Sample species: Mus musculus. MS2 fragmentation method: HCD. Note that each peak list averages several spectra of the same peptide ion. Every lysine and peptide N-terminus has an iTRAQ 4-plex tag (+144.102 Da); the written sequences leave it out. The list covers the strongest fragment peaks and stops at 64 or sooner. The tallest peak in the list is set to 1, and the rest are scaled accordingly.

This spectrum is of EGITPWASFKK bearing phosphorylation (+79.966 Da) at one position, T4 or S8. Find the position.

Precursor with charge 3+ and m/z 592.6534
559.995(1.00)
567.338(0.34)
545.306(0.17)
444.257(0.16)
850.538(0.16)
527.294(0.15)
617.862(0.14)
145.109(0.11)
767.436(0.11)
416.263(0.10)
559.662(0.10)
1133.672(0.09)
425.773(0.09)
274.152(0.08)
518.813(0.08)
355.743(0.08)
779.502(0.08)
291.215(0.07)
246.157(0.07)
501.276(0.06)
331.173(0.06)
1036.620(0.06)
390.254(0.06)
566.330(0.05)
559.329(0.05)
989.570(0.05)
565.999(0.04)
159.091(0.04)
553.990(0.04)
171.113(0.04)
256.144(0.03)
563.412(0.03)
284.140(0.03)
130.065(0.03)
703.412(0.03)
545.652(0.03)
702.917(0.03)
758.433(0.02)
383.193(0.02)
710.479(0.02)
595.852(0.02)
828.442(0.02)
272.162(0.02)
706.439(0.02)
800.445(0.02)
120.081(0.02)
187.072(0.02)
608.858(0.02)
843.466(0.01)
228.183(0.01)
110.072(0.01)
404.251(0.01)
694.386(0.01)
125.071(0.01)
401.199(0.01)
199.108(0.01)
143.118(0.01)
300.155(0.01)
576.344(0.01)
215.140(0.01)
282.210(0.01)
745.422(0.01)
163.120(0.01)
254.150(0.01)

Localization to S8 is in line with b4 at 545.306 and b6 at 828.442; localization to T4 is not. Modified at S8: EGITPWAS[+79.9663]FKK.

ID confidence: very high, 99%
Interpreted peaks:
- y1 +K, 291.22
- y2 +K, 563.41
- y2^2, 282.21
- y3 +F, 710.48
- y3^2, 355.74
- b1 +E, 274.15
- b2 +G, 331.17
- b3 +I, 444.26
- b4 +T, 545.31
- b6 +PW, 828.44
- y4-H3PO4, 779.50
- y4-H3PO4^2, 390.25
- y5-H3PO4, 850.54
- y5-H3PO4^2, 425.77
- y6-H3PO4, 1036.62
- y6-H3PO4^2, 518.81
- y7-H3PO4, 1133.67
- y7-H3PO4^2, 567.34
- y8-H3PO4^2, 617.86
- y10-H3PO4^2, 702.92
- b4-H2O, 527.29
- b10-H3PO4^2, 694.39
- a1, 246.16
- a3, 416.26
- a6, 800.45
- precursor-H3PO4^3, 560.00
- internal GI-CO, 143.12
- internal GI, 171.11
- internal TP, 199.11
- internal IT, 215.14
- internal GIT-H2O, 254.15
- internal PW-CO, 256.14
- internal GIT, 272.16
- internal PW, 284.14
- imm F, 120.08
- imm W, 159.09
- intact tag, 145.11
- y10-H3PO4^2 M+1, 703.41